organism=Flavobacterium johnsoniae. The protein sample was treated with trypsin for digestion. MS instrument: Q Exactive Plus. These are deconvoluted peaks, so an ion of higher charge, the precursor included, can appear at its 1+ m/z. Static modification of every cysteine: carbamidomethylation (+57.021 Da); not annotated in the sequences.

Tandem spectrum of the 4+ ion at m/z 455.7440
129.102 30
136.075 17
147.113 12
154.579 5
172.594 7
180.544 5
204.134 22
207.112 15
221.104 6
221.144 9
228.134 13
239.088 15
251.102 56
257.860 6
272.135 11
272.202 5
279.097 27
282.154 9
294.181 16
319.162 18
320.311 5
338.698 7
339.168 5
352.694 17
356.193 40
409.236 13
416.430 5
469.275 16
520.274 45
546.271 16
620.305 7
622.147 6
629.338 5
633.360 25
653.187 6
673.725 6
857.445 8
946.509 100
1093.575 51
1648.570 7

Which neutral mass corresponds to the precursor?
The expression (m/z − 1.00728) × 4 evaluates to 1818.947 Da.

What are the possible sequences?
LNQIIFSFCHLKDGK
Confidence in the match: very high
Next best: none close

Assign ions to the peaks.
147.113: y1 | 204.134: y2 | 319.162: y3 | 546.271: y9^2 | 228.134: b2 | 356.193: b3 | 469.275: b4 | 129.102: y1-H2O | 339.168: b3-NH3 | 946.509: b8-NH3

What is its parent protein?
chitinase (SAMN05444388_102313, A0A1M5IZ07), residues 48 to 62; it is shared, with other genes numbering 1.

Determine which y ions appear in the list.
y1, y2, y3 and y9.

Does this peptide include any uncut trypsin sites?
1 (after K12).